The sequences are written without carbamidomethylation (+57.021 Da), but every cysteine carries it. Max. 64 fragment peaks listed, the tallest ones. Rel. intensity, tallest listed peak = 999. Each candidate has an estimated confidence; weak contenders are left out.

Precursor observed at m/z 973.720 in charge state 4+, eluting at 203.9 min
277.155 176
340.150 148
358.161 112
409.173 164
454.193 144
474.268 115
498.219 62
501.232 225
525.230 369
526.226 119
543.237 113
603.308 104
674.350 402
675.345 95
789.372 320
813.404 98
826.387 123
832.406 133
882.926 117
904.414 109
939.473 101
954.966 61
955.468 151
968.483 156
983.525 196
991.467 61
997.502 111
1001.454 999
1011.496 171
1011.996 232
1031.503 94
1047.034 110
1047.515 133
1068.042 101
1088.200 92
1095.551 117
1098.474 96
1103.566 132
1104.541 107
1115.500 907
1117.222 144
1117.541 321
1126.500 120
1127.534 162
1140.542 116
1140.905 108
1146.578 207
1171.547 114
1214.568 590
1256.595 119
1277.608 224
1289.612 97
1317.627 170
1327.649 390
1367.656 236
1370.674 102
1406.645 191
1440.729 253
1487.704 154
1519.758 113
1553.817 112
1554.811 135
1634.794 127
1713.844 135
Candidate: EDLNASGLTGSIVGHVGDGN(deam)FHCILLVNPDDAEELGR (prob. 95%); EDLNASGLTGSIVGHVGDGNFHCILLVNPDDAEELGR with an M+1 precursor (prob. 5%)
Either deamidation, or the instrument picked a heavier isotope.
Formula: C165H259N47O60S | Protein match: Probable D-lactate dehydrogenase, mitochondrial (LDHD, Q86WU2) | Protein's organism: Homo sapiens | Order not fixed by the main ion series: E1-L3, G7-L8, T9-I12, V13-G14, H15-V16, G17-H22, E34-R37
Fragment matches for the leading candidate: y9 at 1001.454, y10 at 1115.500, y11 at 1214.568, y6 at 674.350, y12 at 1327.649, b5-18 at 525.230, y7 at 789.372, y13 at 1440.729, y25^2 at 1367.656, y9^2 at 501.232, y28-17^2 at 1487.704, b3-18 at 340.150, y32^3 at 1117.222, b4-18 at 454.193, y15 at 1713.844, y14 iso1 at 1554.811, b12-18 at 1140.542, y4 at 474.268, y21^2 at 1171.547, b5 at 543.237, y14 at 1553.817, b3 at 358.161, y8 at 904.414, y33^3 at 1140.905, y5 at 603.308, y23^2 at 1289.612, y10-17 at 1098.474, y29^3 at 1031.503, y31^3 at 1088.200

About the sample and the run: Sample species: Homo sapiens. The sample: material: colon mucosa biopsy (sigmoid); clinical group: ulcerative colitis (non-inflamed tissue); method: nanoLC C18, Q Exactive Plus, positive DDA, label-free. The sample was digested using trypsin. The data were collected using HCD fragmentation.